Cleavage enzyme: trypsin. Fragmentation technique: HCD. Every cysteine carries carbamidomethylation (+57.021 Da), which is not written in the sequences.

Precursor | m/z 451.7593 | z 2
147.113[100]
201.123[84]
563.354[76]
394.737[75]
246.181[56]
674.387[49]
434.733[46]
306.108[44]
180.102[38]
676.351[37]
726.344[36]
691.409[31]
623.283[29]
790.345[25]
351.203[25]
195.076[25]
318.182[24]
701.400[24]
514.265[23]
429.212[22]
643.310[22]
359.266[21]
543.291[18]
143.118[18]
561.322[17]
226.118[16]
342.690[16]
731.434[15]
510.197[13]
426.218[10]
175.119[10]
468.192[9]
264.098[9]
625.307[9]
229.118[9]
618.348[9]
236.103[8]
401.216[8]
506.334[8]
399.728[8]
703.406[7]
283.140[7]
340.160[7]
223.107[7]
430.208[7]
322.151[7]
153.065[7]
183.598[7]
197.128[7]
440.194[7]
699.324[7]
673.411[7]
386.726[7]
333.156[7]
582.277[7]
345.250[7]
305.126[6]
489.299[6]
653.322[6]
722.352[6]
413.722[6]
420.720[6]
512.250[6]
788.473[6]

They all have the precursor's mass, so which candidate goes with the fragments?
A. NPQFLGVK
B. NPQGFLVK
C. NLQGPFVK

B

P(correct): 99%
Annotated peaks:
  147.113 y1
  563.354 y5
  394.737 y7++
  246.181 y2
  674.387 y6-NH3
  691.409 y6
  195.076 b2-NH3
  318.182 int GFL
  359.266 y3
  543.291 int PQGFL
  506.334 y4
  283.140 int PQG
  340.160 b3
  430.208 int PQGF
  322.151 b3-H2O
  333.156 int QGF
  489.299 y4-NH3
  788.473 y7